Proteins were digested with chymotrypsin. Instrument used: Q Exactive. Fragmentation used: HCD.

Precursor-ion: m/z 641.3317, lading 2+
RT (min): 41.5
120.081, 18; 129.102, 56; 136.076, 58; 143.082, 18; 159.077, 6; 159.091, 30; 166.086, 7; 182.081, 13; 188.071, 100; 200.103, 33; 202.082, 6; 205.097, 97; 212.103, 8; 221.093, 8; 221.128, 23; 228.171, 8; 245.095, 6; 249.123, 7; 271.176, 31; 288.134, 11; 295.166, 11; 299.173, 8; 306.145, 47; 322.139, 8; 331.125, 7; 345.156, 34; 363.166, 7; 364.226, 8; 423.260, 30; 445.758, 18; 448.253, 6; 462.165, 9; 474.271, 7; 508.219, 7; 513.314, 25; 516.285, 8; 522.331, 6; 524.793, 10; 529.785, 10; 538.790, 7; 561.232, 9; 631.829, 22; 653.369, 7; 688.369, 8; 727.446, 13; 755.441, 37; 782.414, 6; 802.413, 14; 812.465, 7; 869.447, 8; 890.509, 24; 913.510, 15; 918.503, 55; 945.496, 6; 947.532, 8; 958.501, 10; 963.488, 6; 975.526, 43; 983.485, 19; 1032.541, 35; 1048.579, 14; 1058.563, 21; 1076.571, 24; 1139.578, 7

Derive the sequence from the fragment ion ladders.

For the precursor at m/z 641.3317 in charge state 2+, the neutral mass is 1280.649 Da.

y series, C-terminal end first, starting from the mass of water plus a proton (19.018):
y1 182.081: +163.063 = Y
y2 295.166: +113.085 = L/I
y3 423.260: +128.094 = K
y4 522.331: +99.071 = V
y5 653.369: +131.038 = M
y6 782.414: +129.045 = E
y7 869.447: +87.033 = S
y8 983.485: +114.038 = N
y? 1139.578: +156.093 = a gap that may be R, or G + V (this step gives no order)
Whole peptide (MH+) minus the last y ion: 142.08 = a mass that would fit A + A

b-ion ladder, read starting at the N-terminus, from a single proton (1.007):
b2 143.082: +142.075 = a mass that would fit A + A
b3 200.103: +57.021 = G
b4 299.173: +99.070 = V

These steps get as far as <gap 142.075>GVNSEMVKLY, leaving the gaps open. Read L as L or I.

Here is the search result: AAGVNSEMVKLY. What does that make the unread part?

The gap of 142.075 is AA, calculated 142.074.
The peptide's calculated mass is 1280.643 Da.

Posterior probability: 99%
What each peak is: 136.08 imm. Y | 143.08 b2 | 182.08 y1 | 200.10 b3 | 271.18 a4 | 295.17 y2 | 299.17 b4 | 423.26 y3 | 522.33 y4 | 653.37 y5 | 782.41 y6 | 869.45 y7 | 983.49 y8 | 1139.58 y10